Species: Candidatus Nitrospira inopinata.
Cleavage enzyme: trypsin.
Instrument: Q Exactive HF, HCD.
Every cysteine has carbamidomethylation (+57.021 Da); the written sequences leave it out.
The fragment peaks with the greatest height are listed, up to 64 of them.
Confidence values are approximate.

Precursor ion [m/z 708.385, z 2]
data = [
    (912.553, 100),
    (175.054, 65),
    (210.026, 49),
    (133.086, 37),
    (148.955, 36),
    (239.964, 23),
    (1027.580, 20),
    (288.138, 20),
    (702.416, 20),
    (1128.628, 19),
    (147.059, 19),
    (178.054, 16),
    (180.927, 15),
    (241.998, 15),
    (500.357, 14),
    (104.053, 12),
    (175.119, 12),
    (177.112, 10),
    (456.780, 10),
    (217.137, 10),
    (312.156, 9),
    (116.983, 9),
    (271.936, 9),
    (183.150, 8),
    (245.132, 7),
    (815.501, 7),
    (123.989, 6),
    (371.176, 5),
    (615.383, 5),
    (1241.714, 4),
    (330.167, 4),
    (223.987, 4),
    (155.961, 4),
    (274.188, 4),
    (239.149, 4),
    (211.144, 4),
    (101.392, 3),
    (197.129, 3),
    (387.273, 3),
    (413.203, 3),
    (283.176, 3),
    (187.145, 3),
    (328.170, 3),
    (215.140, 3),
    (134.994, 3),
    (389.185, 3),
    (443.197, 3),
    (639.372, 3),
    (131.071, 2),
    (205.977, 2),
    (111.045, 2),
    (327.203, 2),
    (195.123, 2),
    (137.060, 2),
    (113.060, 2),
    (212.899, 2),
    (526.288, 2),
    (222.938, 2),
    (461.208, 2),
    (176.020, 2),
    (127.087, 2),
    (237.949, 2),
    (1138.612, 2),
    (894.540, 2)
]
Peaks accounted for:
175.119 → y1 +R
274.188 → y2 +V
387.273 → y3 +L
500.357 → y4 +L
615.383 → y5 +D
702.416 → y6 +S
815.501 → y7 +I
912.553 → y8 +P
456.780 → y8++
1027.580 → y9 +D
1128.628 → y10 +T
1241.714 → y11 +L
175.054 → b1 +(carb)-M
288.138 → b2 +L
389.185 → b3 +T
894.540 → y8-H2O
371.176 → b3-H2O
147.059 → a1
183.150 → internal PI-CO
187.145 → internal LT-CO
197.129 → internal LT-H2O
211.144 → internal PI
215.140 → internal LT
312.156 → internal LTD-H2O
330.167 → internal LTD
413.203 → internal DPIS
526.288 → internal PISDL
639.372 → internal PISDLL
104.053 → Imm-M
Best match: (carb)-MLTDPISDLLVR
Posterior probability: 90%
Molecular formula: C61H106N16O20S | Backbone bonds with an ion: 11 of 11 | From protein: Small ribosomal subunit protein uS8 (rpsH, A0A0S4KTV3)